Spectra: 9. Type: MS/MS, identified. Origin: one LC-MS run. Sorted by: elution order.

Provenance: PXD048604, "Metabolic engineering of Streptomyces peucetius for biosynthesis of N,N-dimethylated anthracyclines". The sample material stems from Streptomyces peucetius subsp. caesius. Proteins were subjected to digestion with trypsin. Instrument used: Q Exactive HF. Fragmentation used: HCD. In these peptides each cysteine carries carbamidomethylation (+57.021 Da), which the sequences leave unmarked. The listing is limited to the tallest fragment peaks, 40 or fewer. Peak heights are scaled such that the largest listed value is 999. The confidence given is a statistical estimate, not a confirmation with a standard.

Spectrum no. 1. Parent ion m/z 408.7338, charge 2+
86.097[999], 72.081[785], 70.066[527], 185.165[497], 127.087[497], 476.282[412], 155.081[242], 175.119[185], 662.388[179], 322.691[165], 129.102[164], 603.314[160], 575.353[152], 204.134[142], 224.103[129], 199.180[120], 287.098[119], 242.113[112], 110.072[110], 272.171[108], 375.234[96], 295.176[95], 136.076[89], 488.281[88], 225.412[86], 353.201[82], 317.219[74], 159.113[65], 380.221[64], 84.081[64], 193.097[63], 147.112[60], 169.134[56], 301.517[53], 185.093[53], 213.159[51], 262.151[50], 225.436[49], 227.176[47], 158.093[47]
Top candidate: GPSVTLSR (99%)
Calculated monoisotopic mass: 815.4501 Da; Precursor error: +3.6 ppm
Marked peaks: [(70.066, "immonium P"), (72.081, "immonium V"), (86.097, "immonium L/I"), (127.087, "a2"), (155.081, "b2"), (158.093, "y1-NH3"), (175.119, "y1"), (185.093, "internal PS"), (224.103, "b3-H2O"), (242.113, "b3"), (262.151, "y2"), (322.691, "y6-H2O^2"), (375.234, "y3"), (380.221, "y7^2"), (476.282, "y4"), (575.353, "y5"), (662.388, "y6")]

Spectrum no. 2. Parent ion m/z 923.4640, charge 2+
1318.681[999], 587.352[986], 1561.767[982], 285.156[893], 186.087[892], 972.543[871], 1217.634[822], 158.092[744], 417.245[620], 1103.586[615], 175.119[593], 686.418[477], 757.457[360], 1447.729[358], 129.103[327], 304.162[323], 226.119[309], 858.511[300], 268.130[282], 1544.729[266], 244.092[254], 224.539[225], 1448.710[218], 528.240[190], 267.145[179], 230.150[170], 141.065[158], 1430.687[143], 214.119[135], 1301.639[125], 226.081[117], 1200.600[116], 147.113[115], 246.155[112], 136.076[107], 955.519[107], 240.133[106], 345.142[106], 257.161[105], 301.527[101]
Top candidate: NAVNETNMNTAVGIIER (99%)
Calculated monoisotopic mass: 1844.9051 Da; Precursor error: +4.5 ppm
Marked peaks: [(158.092, "a2"), (175.119, "y1"), (186.087, "b2"), (214.119, "internal VN"), (226.081, "internal NE-H2O"), (244.092, "internal NE"), (257.161, "a3"), (267.145, "b3-H2O"), (268.130, "b3-NH3"), (285.156, "b3"), (304.162, "y2"), (345.142, "internal NET"), (417.245, "y3"), (528.240, "b5"), (587.352, "y5"), (686.418, "y6"), (757.457, "y7"), (858.511, "y8"), (955.519, "y9-NH3"), (972.543, "y9"), (1103.586, "y10"), (1200.600, "y11-NH3"), (1217.634, "y11"), (1318.681, "y12"), (1430.687, "y13-NH3"), (1447.729, "y13"), (1544.729, "y14-NH3"), (1561.767, "y14")]

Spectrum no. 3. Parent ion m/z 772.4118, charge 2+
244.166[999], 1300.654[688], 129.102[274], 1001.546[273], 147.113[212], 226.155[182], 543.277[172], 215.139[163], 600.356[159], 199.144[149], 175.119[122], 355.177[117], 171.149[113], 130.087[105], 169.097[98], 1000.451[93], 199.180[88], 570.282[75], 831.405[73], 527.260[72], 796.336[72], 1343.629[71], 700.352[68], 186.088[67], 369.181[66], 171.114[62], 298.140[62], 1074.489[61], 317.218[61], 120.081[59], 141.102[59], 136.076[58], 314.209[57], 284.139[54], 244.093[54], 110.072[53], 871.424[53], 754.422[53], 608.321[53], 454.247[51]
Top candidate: LLQDFLRDPSDPK (90%)
Calculated monoisotopic mass: 1542.8042 Da; Precursor error: +3.1 ppm
Marked peaks: [(120.081, "immonium F"), (129.102, "y1-H2O"), (130.087, "y1-NH3"), (147.113, "y1"), (199.180, "a2"), (226.155, "y2-H2O"), (244.093, "internal QD"), (244.166, "y2"), (543.277, "y5"), (1001.546, "b8"), (1300.654, "b11")]

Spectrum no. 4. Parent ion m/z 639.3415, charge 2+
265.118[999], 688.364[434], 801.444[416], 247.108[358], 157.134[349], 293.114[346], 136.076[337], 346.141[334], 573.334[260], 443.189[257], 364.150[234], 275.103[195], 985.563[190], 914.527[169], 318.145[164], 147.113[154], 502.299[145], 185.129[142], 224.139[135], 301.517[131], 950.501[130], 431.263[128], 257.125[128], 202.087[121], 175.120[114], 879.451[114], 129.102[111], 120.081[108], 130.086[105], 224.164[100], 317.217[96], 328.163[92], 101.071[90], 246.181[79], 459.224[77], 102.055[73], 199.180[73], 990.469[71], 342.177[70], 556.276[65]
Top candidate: EYALLDAANAVK (99%)
Calculated monoisotopic mass: 1276.6663 Da; Precursor error: +1.7 ppm
Marked peaks: [(102.055, "a1"), (129.102, "y1-H2O"), (130.086, "y1-NH3"), (136.076, "immonium Y"), (147.113, "y1"), (157.134, "internal AL-CO"), (185.129, "internal AL"), (246.181, "y2"), (257.125, "internal AAN"), (265.118, "a2"), (275.103, "b2-H2O"), (293.114, "b2"), (317.217, "y3"), (328.163, "internal AANA"), (346.141, "b3-H2O"), (364.150, "b3"), (431.263, "y4"), (459.224, "b4-H2O"), (502.299, "y5"), (573.334, "y6"), (688.364, "y7"), (801.444, "y8"), (914.527, "y9"), (985.563, "y10")]

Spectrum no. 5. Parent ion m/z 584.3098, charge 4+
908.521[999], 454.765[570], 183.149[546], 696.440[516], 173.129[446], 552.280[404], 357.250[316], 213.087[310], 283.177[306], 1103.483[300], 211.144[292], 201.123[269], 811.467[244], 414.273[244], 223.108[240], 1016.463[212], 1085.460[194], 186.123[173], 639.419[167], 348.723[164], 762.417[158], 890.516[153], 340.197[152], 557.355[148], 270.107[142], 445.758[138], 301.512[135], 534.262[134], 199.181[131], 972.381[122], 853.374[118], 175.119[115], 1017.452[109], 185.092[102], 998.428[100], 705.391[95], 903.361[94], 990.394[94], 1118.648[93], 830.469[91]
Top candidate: LSYEGEHWTLPLPDGPGKPIK (90%)
Calculated monoisotopic mass: 2333.2056 Da; Precursor error: +1.9 ppm
Marked peaks: [(173.129, "a2"), (183.149, "internal LP-CO"), (185.092, "internal PD-CO"), (186.123, "internal GK"), (201.123, "b2"), (211.144, "internal LP"), (213.087, "internal PD"), (270.107, "internal PDG"), (283.177, "internal PGK"), (340.197, "internal GPGK"), (348.723, "y7^2"), (357.250, "y3"), (445.758, "y9-H2O^2"), (454.765, "y9^2"), (552.280, "internal PDGPGK"), (639.419, "y6"), (696.440, "y7"), (811.467, "y8"), (890.516, "y9-H2O"), (908.521, "y9"), (1085.460, "b9-H2O"), (1103.483, "b9"), (1118.648, "y11")]

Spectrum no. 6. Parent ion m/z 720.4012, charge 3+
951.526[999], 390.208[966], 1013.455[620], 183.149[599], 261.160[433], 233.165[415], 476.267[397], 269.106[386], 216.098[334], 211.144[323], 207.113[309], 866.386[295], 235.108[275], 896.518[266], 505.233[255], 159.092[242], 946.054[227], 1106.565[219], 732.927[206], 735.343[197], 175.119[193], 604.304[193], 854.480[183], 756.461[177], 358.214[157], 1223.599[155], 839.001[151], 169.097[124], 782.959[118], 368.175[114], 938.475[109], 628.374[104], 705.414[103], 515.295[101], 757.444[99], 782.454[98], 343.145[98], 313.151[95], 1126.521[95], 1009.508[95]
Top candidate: MHVDLVGPPAARPFAVAALAR (90%)
Calculated monoisotopic mass: 2158.1833 Da; Precursor error: -0.7 ppm
Marked peaks: [(175.119, "y1"), (269.106, "b2"), (368.175, "b3"), (732.927, "y15^2"), (782.454, "y16^2"), (782.959, "y16^2 M+1"), (839.001, "y17^2"), (896.518, "y18^2"), (946.054, "y19^2")]

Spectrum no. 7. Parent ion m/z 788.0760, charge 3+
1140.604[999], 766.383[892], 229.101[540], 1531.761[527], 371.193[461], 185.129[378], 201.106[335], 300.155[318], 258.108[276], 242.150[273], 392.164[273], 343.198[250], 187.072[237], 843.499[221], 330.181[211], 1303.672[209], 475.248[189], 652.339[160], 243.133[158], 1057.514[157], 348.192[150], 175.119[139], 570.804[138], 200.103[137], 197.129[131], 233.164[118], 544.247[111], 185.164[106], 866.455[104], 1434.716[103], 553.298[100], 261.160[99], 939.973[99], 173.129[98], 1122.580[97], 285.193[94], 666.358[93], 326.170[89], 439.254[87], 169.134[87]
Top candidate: LAGEIFSLPMYPSLRPDAQEK (99%)
Calculated monoisotopic mass: 2361.2039 Da; Precursor error: +1.0 ppm
Marked peaks: [(185.129, "b2"), (187.072, "internal GE"), (200.103, "internal AQ"), (201.106, "internal PM-CO"), (229.101, "internal PM"), (233.164, "internal IF-CO"), (242.150, "b3"), (243.133, "internal EI"), (258.108, "internal QE"), (261.160, "internal IF"), (300.155, "internal GEI"), (330.181, "internal IFS-H2O"), (343.198, "a4"), (348.192, "internal IFS"), (371.193, "b4"), (392.164, "internal PMY"), (475.248, "y4"), (570.804, "y10^2"), (652.339, "y11^2"), (666.358, "internal PSLRPD"), (766.383, "y13^2"), (939.973, "y16^2"), (1122.580, "y10-H2O"), (1140.604, "y10"), (1303.672, "y11"), (1434.716, "y12"), (1531.761, "y13")]

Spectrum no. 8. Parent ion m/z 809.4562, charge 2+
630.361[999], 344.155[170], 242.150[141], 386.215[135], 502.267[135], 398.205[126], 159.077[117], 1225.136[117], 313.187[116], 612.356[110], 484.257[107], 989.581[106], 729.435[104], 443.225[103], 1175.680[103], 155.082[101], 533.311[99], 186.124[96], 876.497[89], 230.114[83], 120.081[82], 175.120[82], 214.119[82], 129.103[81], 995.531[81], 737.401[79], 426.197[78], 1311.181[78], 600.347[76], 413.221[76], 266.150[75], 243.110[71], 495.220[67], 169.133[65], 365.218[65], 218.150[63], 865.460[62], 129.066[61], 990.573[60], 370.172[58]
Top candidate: TGANVSVLFVPPAFAK (99%)
Calculated monoisotopic mass: 1616.8926 Da; Precursor error: +3.2 ppm
Marked peaks: [(120.081, "immonium F"), (129.066, "internal GA"), (129.103, "y1-H2O"), (159.077, "b2"), (186.124, "internal NV-CO"), (214.119, "internal NV"), (218.150, "y2"), (230.114, "b3"), (243.110, "internal GAN"), (266.150, "internal PPA"), (344.155, "b4"), (365.218, "y3"), (413.221, "internal PPAF"), (426.197, "b5-NH3"), (443.225, "b5"), (484.257, "internal PPAFA"), (533.311, "y5"), (630.361, "y6"), (729.435, "y7"), (876.497, "y8"), (989.581, "y9"), (1175.680, "y11")]

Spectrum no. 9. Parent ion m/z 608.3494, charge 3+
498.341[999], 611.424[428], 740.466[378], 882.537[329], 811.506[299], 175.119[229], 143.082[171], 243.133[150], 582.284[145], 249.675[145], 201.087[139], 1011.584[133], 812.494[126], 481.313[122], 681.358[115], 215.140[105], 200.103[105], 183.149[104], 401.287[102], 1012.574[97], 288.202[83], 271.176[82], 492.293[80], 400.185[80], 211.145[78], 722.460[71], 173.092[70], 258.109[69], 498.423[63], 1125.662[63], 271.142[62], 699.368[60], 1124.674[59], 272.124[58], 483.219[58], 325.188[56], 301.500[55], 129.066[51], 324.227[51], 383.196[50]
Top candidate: AAGAEVTVLEAAELPLLR (99%)
Calculated monoisotopic mass: 1822.0200 Da; Precursor error: +3.5 ppm
Marked peaks: [(129.066, "internal AG"), (143.082, "b2"), (173.092, "internal AE-CO"), (175.119, "y1"), (183.149, "internal LP-CO"), (200.103, "b3"), (201.087, "internal AE"), (211.145, "internal LP"), (215.140, "internal LE-CO"), (243.133, "internal LE"), (249.675, "y4^2"), (258.109, "internal GAE"), (271.142, "b4"), (271.176, "y2-NH3"), (272.124, "internal EAA"), (288.202, "y2"), (324.227, "internal LPL"), (400.185, "b5"), (401.287, "y3"), (481.313, "y4-NH3"), (498.341, "y4"), (582.284, "b7-H2O"), (611.424, "y5"), (681.358, "b8-H2O"), (699.368, "b8"), (722.460, "y6-H2O"), (740.466, "y6"), (811.506, "y7"), (882.537, "y8"), (1011.584, "y9"), (1124.674, "y10")]